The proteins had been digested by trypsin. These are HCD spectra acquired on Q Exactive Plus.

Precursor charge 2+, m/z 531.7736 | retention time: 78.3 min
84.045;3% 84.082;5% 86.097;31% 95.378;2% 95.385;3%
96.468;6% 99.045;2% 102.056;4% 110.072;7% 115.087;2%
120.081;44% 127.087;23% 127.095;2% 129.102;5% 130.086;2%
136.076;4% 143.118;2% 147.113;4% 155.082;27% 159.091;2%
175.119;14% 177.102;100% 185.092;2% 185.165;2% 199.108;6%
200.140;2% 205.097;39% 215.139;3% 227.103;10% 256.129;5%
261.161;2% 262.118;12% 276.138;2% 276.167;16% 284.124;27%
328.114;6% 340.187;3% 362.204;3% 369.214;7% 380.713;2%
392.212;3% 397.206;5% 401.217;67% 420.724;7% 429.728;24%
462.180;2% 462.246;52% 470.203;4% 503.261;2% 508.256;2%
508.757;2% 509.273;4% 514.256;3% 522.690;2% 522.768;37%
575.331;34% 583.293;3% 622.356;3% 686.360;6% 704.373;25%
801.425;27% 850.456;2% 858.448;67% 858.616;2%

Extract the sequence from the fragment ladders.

The precursor ion at m/z 531.7736 carries charge 2+, so its neutral mass is 1061.533 Da.

y series | from C-terminus | start H2O + H+ (19.018):
y1 175.119: +156.101 = R
y2 276.167: +101.048 = T
y3 462.246: +186.079 = W
y4 575.331: +113.085 = L/I
y5 704.373: +129.042 = E
y6 801.425: +97.052 = P
y7 858.448: +57.023 = G
Gap between the last y ion and the whole peptide (MH+): 204.09 = possibly F + G

b series | from N-terminus | start H+ (1.007):
b2 205.097: +204.090 = possibly F + G
b3 262.118: +57.021 = G

Result: {204.090}GPELWTR, incomplete where a mass is shown. Any L could be I.

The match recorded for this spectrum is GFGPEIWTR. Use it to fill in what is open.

The gap of 204.090 is GF, calculated 204.090.
Calculated mass 1061.529 Da; observed 1061.533 Da.

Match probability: 0.99
Assigned peaks: a2 (177.102); y7 (858.448); y6 2+ (401.217); y3 (462.246); imm. F (120.081); b2 (205.097); p-H2O 2+ (522.768); y4 (575.331); imm. L/I (86.097); internal GP (155.082); y6 (801.425); internal GPE (284.124); y5 (704.373); y7 2+ (429.728); internal GP-CO (127.087); y2 (276.167); y1 (175.119); b3 (262.118); internal PE (227.103); y7-H2O 2+ (420.724); y5-H2O (686.360); internal PE-CO (199.108); internal GPEI (397.206); b5-H2O (470.203); imm. E (102.056); imm. E-H2O (84.045); internal PEI (340.187); b6-H2O (583.293); y6-H2O 2+ (392.212); imm. W (159.091); y8 2+ (503.261)